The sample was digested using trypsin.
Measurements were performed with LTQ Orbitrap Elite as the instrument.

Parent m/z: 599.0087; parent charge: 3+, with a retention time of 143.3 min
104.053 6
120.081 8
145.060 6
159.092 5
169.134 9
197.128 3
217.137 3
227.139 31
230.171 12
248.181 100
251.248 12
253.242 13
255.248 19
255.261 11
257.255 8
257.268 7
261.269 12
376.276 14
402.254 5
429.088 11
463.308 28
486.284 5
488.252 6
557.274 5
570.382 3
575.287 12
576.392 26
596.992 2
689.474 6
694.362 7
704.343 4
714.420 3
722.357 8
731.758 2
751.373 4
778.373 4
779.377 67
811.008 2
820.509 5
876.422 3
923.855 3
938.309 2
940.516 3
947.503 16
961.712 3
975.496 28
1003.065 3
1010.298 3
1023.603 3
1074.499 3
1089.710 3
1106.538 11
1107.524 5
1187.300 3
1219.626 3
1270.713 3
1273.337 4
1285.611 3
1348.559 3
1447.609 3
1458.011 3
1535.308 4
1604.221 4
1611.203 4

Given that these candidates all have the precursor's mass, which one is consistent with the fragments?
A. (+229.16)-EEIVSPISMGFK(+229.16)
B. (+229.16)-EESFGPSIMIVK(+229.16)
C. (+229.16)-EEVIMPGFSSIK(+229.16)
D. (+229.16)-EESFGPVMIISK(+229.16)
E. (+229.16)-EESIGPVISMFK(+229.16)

D. Matches (b and y ions) = 2 for A, 6 for B, 4 for C, 13 for D and 3 for E.

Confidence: confident, 99%
What each peak is:
y1	376.276
y2	463.308
y3	576.392
y4	689.474
y5	820.509
b2	488.252
b3	575.287
b4	722.357
b5	779.377
b6	876.422
b7	975.496
b8	1106.538
b9	1219.626
y5-NH3(2+)	402.254
b3-H2O	557.274
b4-H2O	704.343
a4	694.362
a7	947.503
imm(M)	104.053
imm(F)	120.081
intact tag	230.171